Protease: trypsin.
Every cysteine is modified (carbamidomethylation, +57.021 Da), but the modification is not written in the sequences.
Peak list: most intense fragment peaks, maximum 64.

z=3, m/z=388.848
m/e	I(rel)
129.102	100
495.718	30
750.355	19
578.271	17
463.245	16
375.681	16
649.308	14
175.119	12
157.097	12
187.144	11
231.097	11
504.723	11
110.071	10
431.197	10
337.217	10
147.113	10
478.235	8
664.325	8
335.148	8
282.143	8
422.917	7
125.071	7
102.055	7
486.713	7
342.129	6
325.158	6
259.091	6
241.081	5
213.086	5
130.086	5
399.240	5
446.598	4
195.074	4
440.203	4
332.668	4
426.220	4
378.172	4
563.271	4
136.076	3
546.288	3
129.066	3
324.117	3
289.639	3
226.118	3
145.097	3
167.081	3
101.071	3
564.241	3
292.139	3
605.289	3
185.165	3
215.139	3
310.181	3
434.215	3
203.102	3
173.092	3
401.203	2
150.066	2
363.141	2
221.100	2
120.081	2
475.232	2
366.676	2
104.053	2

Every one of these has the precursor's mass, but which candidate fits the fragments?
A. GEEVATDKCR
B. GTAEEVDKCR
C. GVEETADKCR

GVEETADKCR, listed as C. Matched b and y ions stand at 8 for A, 6 for B and 12 for C.

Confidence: 99%
Annotation:
102.06  imm E
129.10  a2
145.10  internal-TA-CO
157.10  b2
173.09  internal-TA
175.12  y1
203.10  internal-ET-CO
213.09  internal-ET-H2O
231.10  internal-ET
241.08  internal-EE-H2O
259.09  internal-EE
289.64  y4 2+
325.16  y5 2+
335.15  y2
366.68  y6-H2O 2+
375.68  y6 2+
431.20  y7-H2O 2+
440.20  y7 2+
463.25  y3
504.72  y8 2+
578.27  y4
649.31  y5
750.36  y6